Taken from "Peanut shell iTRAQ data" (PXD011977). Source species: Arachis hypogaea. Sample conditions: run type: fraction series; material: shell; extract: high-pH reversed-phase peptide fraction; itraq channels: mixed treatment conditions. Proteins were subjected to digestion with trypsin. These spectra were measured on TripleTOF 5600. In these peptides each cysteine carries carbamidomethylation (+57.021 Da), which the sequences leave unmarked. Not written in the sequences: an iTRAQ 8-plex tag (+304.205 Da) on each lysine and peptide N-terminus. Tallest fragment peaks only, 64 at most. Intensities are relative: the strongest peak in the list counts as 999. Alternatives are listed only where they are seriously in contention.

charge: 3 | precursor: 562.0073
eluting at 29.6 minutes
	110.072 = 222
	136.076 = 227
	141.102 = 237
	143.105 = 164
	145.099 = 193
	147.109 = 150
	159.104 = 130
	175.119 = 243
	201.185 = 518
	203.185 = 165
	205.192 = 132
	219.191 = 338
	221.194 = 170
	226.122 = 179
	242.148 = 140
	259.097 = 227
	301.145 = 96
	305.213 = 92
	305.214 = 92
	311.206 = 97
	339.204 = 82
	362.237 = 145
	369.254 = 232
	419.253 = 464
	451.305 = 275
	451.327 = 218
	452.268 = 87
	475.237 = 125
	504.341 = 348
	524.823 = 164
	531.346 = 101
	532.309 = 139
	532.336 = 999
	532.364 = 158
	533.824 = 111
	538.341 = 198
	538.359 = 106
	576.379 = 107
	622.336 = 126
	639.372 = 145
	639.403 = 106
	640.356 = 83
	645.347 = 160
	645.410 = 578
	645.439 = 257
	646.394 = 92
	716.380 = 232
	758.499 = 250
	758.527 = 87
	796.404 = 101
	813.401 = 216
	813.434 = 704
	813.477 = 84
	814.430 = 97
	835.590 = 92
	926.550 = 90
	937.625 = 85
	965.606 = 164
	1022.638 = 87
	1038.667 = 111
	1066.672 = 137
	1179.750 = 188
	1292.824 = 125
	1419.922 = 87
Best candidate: GGLIILPAGIYHR, 0.99
Modifications: only the fixed ones
Explained intensity: 41%
Backbone bonds with an ion: 10 of 12
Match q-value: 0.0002
Observed mass: 1683.000 Da
Peak identities: 110.072 is imm(H); 136.076 is imm(Y); 175.119 is y1+; 242.148 is internal AGI; 305.213 is intact tag; 362.237 is b1+; 419.253 is b2+; 475.237 is y3+; 504.341 is a3+; 532.336 is b3+; 645.347 is y5+; 645.410 is b4+; 716.380 is y6+; 758.499 is b5+; 796.404 is y7-NH3+; 813.434 is y7+